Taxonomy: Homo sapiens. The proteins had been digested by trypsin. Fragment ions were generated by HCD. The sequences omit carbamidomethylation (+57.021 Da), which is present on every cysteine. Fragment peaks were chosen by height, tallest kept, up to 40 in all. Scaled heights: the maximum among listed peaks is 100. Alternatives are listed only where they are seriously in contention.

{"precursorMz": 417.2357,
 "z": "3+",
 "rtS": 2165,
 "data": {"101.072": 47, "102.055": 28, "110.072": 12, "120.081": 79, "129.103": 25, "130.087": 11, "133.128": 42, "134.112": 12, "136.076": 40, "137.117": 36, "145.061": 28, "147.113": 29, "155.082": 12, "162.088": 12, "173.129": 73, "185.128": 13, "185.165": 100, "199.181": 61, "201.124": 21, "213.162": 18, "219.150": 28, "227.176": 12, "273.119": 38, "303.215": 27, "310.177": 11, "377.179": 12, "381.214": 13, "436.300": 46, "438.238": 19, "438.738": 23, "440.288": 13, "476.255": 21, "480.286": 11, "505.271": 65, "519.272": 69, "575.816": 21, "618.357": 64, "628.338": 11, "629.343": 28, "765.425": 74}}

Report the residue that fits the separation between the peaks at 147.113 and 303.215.
The match is arginine (R): gap 156.102, residue mass 156.101.

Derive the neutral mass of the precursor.
1248.685 Da, obtained as 3 × (m/z − 1.00728).

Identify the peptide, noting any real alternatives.
* VISGQFLSDRK (almost certain, 99%)

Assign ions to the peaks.
147.113 y1 | 303.215 y2 | 505.271 y4 | 618.357 y5 | 765.425 y6 | 519.272 y9^2 | 575.816 y10^2 | 213.162 b2 | 129.103 y1-H2O | 130.087 y1-NH3 | 438.238 y7-H2O^2 | 438.738 y7-NH3^2 | 185.165 a2 | 145.061 internal-SG | 173.129 internal-IS-CO | 201.124 internal-IS | 273.119 internal-SGQ | 476.255 internal-QFLS | 101.072 imm(Q) | 120.081 imm(F)